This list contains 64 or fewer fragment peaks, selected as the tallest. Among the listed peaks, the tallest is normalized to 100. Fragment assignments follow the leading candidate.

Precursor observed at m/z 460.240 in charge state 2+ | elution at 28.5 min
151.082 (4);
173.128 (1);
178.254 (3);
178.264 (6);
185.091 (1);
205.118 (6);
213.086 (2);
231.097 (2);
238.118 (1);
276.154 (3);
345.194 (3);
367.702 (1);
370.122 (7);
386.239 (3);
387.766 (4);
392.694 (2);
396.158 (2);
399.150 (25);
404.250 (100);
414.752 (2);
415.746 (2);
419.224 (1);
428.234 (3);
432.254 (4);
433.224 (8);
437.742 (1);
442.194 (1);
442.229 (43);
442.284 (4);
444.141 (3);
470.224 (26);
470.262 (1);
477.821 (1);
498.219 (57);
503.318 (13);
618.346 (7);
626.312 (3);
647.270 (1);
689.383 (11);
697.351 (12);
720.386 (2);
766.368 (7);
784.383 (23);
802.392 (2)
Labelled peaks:
205.118 y2+
213.086 b2-H2O+
231.097 b2+
276.154 y3+
345.194 y7++
386.239 y4-H2O+
392.694 b8-H2O++
399.150 b4-H2O+
404.250 y4+
498.219 b5-H2O+
503.318 y5+
618.346 y6+
626.312 b6-H2O+
689.383 y7+
697.351 b7-H2O+
784.383 b8-H2O+
802.392 b8+
Sequence: ETADVKASV
ID confidence: 0.99
Also possible: none close
Elemental formula: C38H66N10O16; Bond coverage: 7 of 8; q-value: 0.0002; Source protein: Nuclear pore complex protein Nup93 (NUP93, Q8N1F7); Protein's organism: Homo sapiens; Precursor neutral mass: 918.465 Da; Order not fixed by the main ion series: E1-T2

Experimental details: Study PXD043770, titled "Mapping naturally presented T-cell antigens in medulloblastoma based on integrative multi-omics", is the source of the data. Biological source: Homo sapiens. Sample conditions: material: brain tumor tissue; clinical group: medulloblastoma; extract: HLA class I immunoprecipitation (W6/32). A protease was not used on the sample before the peptides were measured. Spectra were recorded on Orbitrap Fusion Lumos using CID fragmentation.